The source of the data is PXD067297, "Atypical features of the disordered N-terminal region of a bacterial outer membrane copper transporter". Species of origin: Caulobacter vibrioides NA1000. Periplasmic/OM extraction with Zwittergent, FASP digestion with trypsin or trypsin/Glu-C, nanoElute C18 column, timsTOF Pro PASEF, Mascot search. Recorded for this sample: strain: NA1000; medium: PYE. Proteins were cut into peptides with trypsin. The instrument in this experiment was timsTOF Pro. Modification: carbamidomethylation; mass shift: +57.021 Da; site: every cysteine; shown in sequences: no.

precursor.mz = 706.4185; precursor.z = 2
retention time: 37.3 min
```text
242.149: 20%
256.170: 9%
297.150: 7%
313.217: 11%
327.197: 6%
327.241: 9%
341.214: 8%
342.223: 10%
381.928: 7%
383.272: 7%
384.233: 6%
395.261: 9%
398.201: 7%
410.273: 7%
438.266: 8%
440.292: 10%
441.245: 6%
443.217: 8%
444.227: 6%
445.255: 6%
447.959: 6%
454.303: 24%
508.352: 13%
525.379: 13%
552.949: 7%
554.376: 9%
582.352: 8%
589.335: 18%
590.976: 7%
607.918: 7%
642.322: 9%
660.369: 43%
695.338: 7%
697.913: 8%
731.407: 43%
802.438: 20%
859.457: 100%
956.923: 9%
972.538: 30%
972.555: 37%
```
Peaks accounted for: 589.335 y6, 660.369 y7, 731.407 y8, 802.438 y9, 859.457 y10, 972.555 y11, 256.170 b3, 327.197 b4, 440.292 b5, 697.913 parent-NH3++, 242.149 internal GAL
Proposed peptides:
- VVGALLGAAAGSNLAK, near certain, 99%
Calculated monoisotopic mass: 1410.8195 Da | Error: +2.1 ppm | Share of listed intensity explained: 54% | Species: Caulobacter vibrioides | Specificity: one end was not made by the enzyme | Residues whose order the peaks leave open: V1-G3, G11-K16